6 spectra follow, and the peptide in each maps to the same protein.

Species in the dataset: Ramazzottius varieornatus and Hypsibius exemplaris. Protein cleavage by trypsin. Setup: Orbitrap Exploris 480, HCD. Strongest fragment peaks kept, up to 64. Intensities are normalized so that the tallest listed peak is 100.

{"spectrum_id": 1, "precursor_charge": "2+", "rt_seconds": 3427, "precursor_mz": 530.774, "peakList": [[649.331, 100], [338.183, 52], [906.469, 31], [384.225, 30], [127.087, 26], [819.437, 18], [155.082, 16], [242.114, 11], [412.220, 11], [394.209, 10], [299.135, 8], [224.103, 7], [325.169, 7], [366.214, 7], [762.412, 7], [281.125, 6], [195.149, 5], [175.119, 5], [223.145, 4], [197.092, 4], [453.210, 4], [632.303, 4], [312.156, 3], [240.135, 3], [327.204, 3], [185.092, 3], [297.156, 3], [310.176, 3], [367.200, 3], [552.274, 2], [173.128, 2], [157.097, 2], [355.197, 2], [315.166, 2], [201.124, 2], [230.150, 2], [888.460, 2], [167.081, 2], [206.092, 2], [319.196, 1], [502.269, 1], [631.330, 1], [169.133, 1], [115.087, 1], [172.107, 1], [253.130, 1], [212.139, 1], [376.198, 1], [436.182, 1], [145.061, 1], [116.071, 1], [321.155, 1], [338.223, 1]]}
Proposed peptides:
1. GPSGLPVDYR (secure, 99%)
Annotation: 175.119 -> y1 | 338.183 -> y2 | 453.210 -> y3 | 552.274 -> y4 | 649.331 -> y5 | 325.169 -> y5^2+ | 762.412 -> y6 | 819.437 -> y7 | 906.469 -> y8 | 502.269 -> y9^2+ | 155.082 -> b2 | 242.114 -> b3 | 299.135 -> b4 | 412.220 -> b5 | 321.155 -> y2-NH3 | 436.182 -> y3-NH3 | 632.303 -> y5-NH3 | 888.460 -> y8-H2O | 224.103 -> b3-H2O | 281.125 -> b4-H2O | 394.209 -> b5-H2O | 127.087 -> a2 | 384.225 -> a5 | 145.061 -> internal SG | 157.097 -> internal PS-CO | 167.081 -> internal PS-H2O | 185.092 -> internal PS | 312.156 -> internal PVD | 355.197 -> internal PSGL

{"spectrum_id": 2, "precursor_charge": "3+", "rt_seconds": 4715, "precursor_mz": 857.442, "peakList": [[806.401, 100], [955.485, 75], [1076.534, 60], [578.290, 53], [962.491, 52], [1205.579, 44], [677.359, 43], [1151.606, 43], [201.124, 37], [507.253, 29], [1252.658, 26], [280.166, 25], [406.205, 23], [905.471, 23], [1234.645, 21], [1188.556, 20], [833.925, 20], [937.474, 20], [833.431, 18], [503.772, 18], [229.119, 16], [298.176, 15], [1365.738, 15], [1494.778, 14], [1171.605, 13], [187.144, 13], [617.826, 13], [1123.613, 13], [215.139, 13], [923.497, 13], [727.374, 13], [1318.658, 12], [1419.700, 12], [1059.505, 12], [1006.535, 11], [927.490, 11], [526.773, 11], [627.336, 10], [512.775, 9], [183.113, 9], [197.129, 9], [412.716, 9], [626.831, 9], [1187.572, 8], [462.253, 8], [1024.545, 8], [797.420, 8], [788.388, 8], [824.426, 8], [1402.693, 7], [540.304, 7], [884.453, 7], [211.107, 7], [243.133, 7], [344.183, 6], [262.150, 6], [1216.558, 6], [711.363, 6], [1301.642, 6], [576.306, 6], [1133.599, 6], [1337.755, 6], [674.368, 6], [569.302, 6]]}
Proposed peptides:
1. EVPIRSDSAPVTLENGVEVATGSSR (secure, 99%)
Annotation: 262.150 -> y2 | 406.205 -> y4 | 507.253 -> y5 | 578.290 -> y6 | 677.359 -> y7 | 806.401 -> y8 | 905.471 -> y9 | 962.491 -> y10 | 1076.534 -> y11 | 1205.579 -> y12 | 1318.658 -> y13 | 1419.700 -> y14 | 1171.605 -> y23^2+ | 229.119 -> b2 | 797.420 -> b7 | 884.453 -> b8 | 955.485 -> b9 | 526.773 -> b10^2+ | 1151.606 -> b11 | 576.306 -> b11^2+ | 1252.658 -> b12 | 626.831 -> b12^2+ | 1365.738 -> b13 | 1494.778 -> b14 | 833.431 -> b16^2+ | 788.388 -> y8-H2O | 1059.505 -> y11-NH3 | 1187.572 -> y12-H2O | 1188.556 -> y12-NH3 | 1301.642 -> y13-NH3 | 1402.693 -> y14-NH3 | 211.107 -> b2-H2O | 937.474 -> b9-H2O | 1133.599 -> b11-H2O | 1234.645 -> b12-H2O | 617.826 -> b12-H2O^2+ | 674.368 -> b13-H2O^2+ | 824.426 -> b16-H2O^2+ | 201.124 -> a2 | 927.490 -> a9 | 1123.613 -> a11 | 187.144 -> internal TL-CO | 197.129 -> internal VP | 215.139 -> internal TL | 243.133 -> internal LE | 280.166 -> internal PVT-H2O | 298.176 -> internal PVT | 344.183 -> internal TLE | 540.304 -> internal PVTLE | 569.302 -> internal PIRSD | 627.336 -> b12^2+ iso1 | 833.925 -> b16^2+ iso1

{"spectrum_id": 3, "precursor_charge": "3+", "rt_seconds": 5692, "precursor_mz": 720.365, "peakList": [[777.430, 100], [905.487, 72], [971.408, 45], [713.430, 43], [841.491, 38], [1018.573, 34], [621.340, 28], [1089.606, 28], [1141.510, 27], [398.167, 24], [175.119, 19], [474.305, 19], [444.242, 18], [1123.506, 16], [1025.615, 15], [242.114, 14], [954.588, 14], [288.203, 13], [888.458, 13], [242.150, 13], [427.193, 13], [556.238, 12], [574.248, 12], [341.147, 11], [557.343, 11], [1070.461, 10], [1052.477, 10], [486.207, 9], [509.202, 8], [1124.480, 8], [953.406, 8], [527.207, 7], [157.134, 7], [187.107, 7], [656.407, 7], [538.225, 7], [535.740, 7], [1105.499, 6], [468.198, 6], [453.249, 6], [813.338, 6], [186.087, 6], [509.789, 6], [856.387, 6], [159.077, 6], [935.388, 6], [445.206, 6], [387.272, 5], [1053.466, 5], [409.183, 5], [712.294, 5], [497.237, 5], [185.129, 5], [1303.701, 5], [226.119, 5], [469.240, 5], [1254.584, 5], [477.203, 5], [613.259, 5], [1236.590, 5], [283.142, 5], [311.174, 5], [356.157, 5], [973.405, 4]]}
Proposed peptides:
1. GTTGGAEGPQDVALQGVM[Oxidation]SVIR (secure, 99%)
Annotation: 175.119 -> y1 | 288.203 -> y2 | 387.272 -> y3 | 474.305 -> y4 | 621.340 -> y5 | 311.174 -> y5^2+ | 777.430 -> y7 | 905.487 -> y8 | 453.249 -> y8^2+ | 1018.573 -> y9 | 509.789 -> y9^2+ | 1089.606 -> y10 | 1303.701 -> y12 | 159.077 -> b2 | 445.206 -> b6 | 574.248 -> b7 | 856.387 -> b10 | 971.408 -> b11 | 1141.510 -> b13 | 557.343 -> y5-CH4SO | 656.407 -> y6-CH4SO | 713.430 -> y7-CH4SO | 841.491 -> y8-CH4SO | 888.458 -> y8-NH3 | 444.242 -> y8-H2O^2+ | 1025.615 -> y10-CH4SO | 242.114 -> b3-H2O | 356.157 -> b5-H2O | 427.193 -> b6-H2O | 556.238 -> b7-H2O | 613.259 -> b8-H2O | 953.406 -> b11-H2O | 1123.506 -> b13-H2O | 1124.480 -> b13-NH3 | 1236.590 -> b14-H2O | 157.134 -> internal AL-CO | 185.129 -> internal AL | 186.087 -> internal QG | 187.107 -> internal SV | 226.119 -> internal PQ | 242.150 -> internal LQ | 283.142 -> internal GPQ | 341.147 -> internal PQD | 398.167 -> internal GPQD

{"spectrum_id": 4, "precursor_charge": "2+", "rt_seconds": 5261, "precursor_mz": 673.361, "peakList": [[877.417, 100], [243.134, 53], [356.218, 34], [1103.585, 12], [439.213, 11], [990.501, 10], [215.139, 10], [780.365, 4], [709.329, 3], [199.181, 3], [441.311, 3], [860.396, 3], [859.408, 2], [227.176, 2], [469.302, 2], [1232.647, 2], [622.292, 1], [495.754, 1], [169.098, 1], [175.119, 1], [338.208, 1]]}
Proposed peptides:
1. IELLPASSWSSR (secure, 99%)
Annotation: 175.119 -> y1 | 622.292 -> y5 | 709.329 -> y6 | 780.365 -> y7 | 877.417 -> y8 | 439.213 -> y8^2+ | 990.501 -> y9 | 495.754 -> y9^2+ | 1103.585 -> y10 | 243.134 -> b2 | 356.218 -> b3 | 469.302 -> b4 | 859.408 -> y8-H2O | 860.396 -> y8-NH3 | 338.208 -> b3-H2O | 215.139 -> a2 | 441.311 -> a4 | 169.098 -> internal PA | 199.181 -> internal LL-CO | 227.176 -> internal LL

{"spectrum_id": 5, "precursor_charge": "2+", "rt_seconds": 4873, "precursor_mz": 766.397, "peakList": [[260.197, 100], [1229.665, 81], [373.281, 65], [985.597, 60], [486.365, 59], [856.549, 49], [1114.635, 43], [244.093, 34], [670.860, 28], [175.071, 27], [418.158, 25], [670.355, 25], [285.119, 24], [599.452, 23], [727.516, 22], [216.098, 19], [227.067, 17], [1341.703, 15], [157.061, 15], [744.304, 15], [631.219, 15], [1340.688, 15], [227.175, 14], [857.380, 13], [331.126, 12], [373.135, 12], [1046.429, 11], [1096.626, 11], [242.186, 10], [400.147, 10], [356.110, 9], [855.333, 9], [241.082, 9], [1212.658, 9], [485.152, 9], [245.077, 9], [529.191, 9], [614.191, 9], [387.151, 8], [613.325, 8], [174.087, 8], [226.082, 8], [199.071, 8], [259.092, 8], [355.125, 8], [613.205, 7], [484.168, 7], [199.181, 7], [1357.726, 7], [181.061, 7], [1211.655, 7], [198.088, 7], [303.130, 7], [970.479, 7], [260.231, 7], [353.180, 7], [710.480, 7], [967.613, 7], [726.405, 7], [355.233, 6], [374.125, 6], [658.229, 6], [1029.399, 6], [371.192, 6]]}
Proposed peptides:
1. SSQDEEEQILILK (secure, 99%)
Annotation: 260.197 -> y2 | 373.281 -> y3 | 486.365 -> y4 | 599.452 -> y5 | 727.516 -> y6 | 856.549 -> y7 | 985.597 -> y8 | 1114.635 -> y9 | 1229.665 -> y10 | 1357.726 -> y11 | 175.071 -> b2 | 303.130 -> b3 | 418.158 -> b4 | 1046.429 -> b9 | 242.186 -> y2-H2O | 710.480 -> y6-NH3 | 1096.626 -> y9-H2O | 1211.655 -> y10-H2O | 1340.688 -> y11-NH3 | 670.355 -> y11-H2O^2+ | 670.860 -> y11-NH3^2+ | 157.061 -> b2-H2O | 285.119 -> b3-H2O | 400.147 -> b4-H2O | 529.191 -> b5-H2O | 658.229 -> b6-H2O | 1029.399 -> b9-NH3 | 198.088 -> internal SQ-H2O | 199.181 -> internal IL-CO | 216.098 -> internal SQ | 227.067 -> internal DE-H2O | 227.175 -> internal IL | 241.082 -> internal EE-H2O | 244.093 -> internal QD | 245.077 -> internal DE | 259.092 -> internal EE | 331.126 -> internal SQD | 353.180 -> internal EQI-H2O | 355.125 -> internal QDE-H2O | 355.233 -> internal QIL | 371.192 -> internal EQI | 373.135 -> internal QDE | 387.151 -> internal EEQ | 1212.658 -> y10-H2O iso1 | 1341.703 -> y11-NH3 iso1

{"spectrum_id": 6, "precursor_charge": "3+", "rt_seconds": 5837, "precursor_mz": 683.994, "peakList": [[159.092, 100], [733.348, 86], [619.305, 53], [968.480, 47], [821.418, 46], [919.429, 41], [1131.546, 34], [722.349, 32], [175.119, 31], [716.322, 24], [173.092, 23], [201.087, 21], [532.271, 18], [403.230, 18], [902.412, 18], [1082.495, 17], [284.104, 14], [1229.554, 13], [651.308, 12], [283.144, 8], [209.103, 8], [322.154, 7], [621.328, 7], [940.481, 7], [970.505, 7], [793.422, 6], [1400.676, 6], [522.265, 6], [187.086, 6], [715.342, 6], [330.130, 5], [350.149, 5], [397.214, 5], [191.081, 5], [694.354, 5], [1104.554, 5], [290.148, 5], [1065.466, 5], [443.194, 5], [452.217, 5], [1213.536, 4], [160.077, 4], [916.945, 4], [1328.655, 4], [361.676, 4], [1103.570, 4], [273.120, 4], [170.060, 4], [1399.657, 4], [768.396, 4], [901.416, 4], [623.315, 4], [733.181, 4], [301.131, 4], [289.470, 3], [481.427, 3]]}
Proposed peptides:
1. AEELAHAVFYWNSEIDR (secure, 99%)
Annotation: 175.119 -> y1 | 290.148 -> y2 | 403.230 -> y3 | 532.271 -> y4 | 619.305 -> y5 | 733.348 -> y6 | 919.429 -> y7 | 1082.495 -> y8 | 1229.554 -> y9 | 1399.657 -> y11 | 201.087 -> b2 | 330.130 -> b3 | 651.308 -> b6 | 722.349 -> b7 | 361.676 -> b7^2+ | 821.418 -> b8 | 968.480 -> b9 | 1131.546 -> b10 | 273.120 -> y2-NH3 | 715.342 -> y6-H2O | 716.322 -> y6-NH3 | 901.416 -> y7-H2O | 902.412 -> y7-NH3 | 1065.466 -> y8-NH3 | 916.945 -> y15-NH3^2+ | 173.092 -> a2 | 623.315 -> a6 | 694.354 -> a7 | 793.422 -> a8 | 209.103 -> internal AH | 301.131 -> internal WN | 322.154 -> internal YW-CO | 350.149 -> internal YW | 159.092 -> immonium W

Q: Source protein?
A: Vitellogenin (RvY_01318-1, A0A1D1UN12, Ramazzottius varieornatus).